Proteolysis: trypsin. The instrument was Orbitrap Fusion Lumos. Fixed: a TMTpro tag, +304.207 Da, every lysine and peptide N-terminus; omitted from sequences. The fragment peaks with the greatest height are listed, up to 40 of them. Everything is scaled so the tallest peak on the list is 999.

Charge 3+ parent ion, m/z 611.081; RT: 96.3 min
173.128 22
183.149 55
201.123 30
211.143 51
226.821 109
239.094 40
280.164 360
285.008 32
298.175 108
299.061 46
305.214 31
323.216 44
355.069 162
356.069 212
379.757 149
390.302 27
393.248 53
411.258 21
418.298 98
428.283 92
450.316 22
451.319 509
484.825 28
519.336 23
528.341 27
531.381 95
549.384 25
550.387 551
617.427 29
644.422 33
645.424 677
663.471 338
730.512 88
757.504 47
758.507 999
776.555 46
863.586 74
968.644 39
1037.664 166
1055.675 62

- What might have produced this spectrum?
  LLNLPLSILVK
Assignment confidence: 99%

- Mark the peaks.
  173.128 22 internal LS-CO
183.149 55 internal LP-CO
201.123 30 internal LS
211.143 51 internal LP
226.821 109 ?
239.094 40 ?
280.164 360 internal PLS-H2O
285.008 32 ?
298.175 108 internal PLS
299.061 46 ?
305.214 31 cleaved tag
323.216 44 ?
355.069 162 ?
356.069 212 ?
379.757 149 ?
390.302 27 a1
393.248 53 ?
411.258 21 internal LPLS
418.298 98 b1
428.283 92 ?
450.316 22 ?
451.319 509 y1
484.825 28 ?
519.336 23 ?
528.341 27 ?
531.381 95 b2
549.384 25 ?
550.387 551 y2
617.427 29 a3
644.422 33 ?
645.424 677 b3
663.471 338 y3
730.512 88 a4
757.504 47 ?
758.507 999 b4
776.555 46 y4
863.586 74 y5
968.644 39 b6
1037.664 166 b7-H2O
1055.675 62 b7

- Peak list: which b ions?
  b1, b2, b3, b4, b6 and b7.

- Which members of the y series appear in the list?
  y1, y2, y3, y4 and y5.